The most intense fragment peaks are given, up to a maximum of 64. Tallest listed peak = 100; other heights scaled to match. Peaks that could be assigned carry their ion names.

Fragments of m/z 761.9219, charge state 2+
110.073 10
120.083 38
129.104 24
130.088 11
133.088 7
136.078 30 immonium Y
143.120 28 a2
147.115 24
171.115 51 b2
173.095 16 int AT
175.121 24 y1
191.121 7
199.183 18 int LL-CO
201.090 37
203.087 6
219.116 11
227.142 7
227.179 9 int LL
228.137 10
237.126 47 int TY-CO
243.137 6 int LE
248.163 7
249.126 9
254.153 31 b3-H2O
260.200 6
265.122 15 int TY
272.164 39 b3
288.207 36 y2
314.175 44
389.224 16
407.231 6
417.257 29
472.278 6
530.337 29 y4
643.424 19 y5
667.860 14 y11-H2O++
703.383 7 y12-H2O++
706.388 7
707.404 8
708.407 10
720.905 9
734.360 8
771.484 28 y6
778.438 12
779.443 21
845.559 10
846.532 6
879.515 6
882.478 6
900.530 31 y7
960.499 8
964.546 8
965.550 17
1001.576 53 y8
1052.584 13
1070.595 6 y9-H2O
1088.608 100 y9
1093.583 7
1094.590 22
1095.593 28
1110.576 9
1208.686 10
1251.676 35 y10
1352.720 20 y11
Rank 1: VATYSTEQLLEIR, high, 99%
Molecular formula: C67H111N17O23
Precursor mass error: +16.7 ppm
Explained intensity: 56%
Backbone bonds with an ion: 10 of 12
From protein: FCD domain-containing protein (RAK27_13080, A0AAW9K8M6)
Protein positions: 74-86
Looks chimeric with: AELIESVATSTGLTK/2 at m/z 760.42, with y1 at 147.115 | b2 at 201.090 | y2 at 248.163 | b3 at 314.175 | y7 at 707.404 | y8 at 778.438 | y10 at 964.546 | y11 at 1093.583

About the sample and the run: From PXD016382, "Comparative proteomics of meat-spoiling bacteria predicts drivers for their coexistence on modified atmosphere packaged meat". Cleavage enzyme: trypsin. The fragmentation method was HCD, and the measurements were made on Q Exactive HF-X.